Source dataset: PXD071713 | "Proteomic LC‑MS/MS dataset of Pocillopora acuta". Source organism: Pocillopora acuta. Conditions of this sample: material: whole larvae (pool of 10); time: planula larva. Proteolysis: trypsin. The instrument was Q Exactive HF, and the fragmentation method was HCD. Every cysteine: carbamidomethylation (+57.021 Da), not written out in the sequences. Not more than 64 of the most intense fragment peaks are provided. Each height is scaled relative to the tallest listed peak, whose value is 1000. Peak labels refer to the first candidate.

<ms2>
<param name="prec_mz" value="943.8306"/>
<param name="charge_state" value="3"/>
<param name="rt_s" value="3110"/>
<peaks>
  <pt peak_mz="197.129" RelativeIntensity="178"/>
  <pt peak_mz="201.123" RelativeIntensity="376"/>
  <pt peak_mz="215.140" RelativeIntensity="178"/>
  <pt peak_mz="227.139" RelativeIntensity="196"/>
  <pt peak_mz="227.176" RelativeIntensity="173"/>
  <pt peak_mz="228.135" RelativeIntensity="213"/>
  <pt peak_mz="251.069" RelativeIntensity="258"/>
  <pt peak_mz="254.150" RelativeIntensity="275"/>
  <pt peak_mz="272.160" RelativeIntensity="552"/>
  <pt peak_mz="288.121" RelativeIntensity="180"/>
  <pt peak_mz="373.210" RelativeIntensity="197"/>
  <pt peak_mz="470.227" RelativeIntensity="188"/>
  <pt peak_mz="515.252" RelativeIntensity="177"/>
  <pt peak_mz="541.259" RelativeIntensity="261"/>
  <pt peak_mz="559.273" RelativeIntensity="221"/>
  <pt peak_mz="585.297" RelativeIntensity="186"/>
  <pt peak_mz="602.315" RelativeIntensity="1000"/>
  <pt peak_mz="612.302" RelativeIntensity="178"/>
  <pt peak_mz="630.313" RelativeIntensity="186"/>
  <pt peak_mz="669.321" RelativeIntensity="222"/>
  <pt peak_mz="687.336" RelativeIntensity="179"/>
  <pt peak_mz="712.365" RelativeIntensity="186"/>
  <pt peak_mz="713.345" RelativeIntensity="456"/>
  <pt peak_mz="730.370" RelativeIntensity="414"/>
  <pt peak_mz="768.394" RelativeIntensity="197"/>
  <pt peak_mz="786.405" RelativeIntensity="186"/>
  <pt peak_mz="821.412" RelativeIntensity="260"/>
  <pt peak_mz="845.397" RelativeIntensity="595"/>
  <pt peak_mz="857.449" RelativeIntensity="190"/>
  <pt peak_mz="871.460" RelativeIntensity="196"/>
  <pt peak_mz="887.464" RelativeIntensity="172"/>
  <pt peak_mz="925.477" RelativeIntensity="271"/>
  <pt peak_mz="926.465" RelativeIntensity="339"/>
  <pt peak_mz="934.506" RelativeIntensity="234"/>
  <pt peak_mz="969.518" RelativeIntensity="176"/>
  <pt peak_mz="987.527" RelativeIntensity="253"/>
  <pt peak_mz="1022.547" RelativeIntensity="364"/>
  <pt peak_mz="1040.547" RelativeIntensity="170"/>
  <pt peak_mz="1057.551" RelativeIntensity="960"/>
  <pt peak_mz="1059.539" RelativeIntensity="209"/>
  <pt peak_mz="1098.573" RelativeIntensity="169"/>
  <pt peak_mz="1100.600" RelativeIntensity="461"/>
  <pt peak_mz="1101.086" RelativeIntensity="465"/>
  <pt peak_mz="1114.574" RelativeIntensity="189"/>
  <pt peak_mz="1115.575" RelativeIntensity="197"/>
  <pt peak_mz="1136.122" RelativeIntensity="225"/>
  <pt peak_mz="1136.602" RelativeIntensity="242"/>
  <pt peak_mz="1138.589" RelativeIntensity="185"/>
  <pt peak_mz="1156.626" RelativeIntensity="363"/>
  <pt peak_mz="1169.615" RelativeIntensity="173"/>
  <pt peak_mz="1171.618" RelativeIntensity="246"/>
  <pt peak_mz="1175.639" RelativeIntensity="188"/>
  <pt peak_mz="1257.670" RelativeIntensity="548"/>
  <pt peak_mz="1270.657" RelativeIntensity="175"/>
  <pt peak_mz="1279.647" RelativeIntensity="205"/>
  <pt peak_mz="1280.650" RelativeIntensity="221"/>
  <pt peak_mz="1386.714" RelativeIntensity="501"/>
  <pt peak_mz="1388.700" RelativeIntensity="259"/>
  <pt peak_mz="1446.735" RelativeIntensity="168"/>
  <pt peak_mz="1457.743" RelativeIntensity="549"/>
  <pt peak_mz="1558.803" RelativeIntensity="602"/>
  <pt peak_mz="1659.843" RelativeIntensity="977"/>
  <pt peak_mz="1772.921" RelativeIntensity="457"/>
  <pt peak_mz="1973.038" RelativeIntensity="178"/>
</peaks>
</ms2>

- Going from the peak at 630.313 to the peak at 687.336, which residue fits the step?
  Gap: 57.023 | Match: glycine (G) | Residue mass: 57.021

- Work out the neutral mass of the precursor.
  Neutral mass: 2828.470 Da; formula: (m/z − 1.00728) × 3.

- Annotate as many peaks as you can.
  602.32 y5 | 730.37 y6 +Q | 845.40 y7 +D | 1156.63 y10 +VIV | 1257.67 y11 +T | 1386.71 y12 +E | 1457.74 y13 +A | 1558.80 y14 +T | 1659.84 y15 +T | 1973.04 y18 +SLL | 1022.55 y19++ +A | 1100.60 y21++ +GV | 1136.12 y22++ +A | 1171.62 y23++ +A | 1279.65 y25++ +TD | 272.16 b3 +TAV | 373.21 b4 +T | 559.27 b6 +DA | 630.31 b7 +A | 687.34 b8 +G | 786.41 b9 +V | 857.45 b10 +A | 1057.55 b12 +SL | 1772.92 b19 | 585.30 y5-NH3 | 712.37 y6-H2O | 713.35 y6-NH3 | 1138.59 y10-H2O | 821.41 y15-H2O++ | 934.51 y17-H2O++ | 1270.66 y25-H2O++ | 254.15 b3-H2O | 470.23 b5-H2O | 541.26 b6-H2O | 612.30 b7-H2O | 669.32 b8-H2O | 768.39 b9-H2O | 926.47 b11-H2O | 197.13 internal-LT-H2O | 201.12 internal-VT | 215.14 internal-LT | 227.18 internal-LL | 228.14 internal-AGV | 288.12 internal-TDA

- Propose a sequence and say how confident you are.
  TAVTDAAGVASLLTTAETVIVDQPKDDK
Match probability: 0.98

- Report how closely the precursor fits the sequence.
  The expected m/z is 943.8291, making the error +1.6 ppm.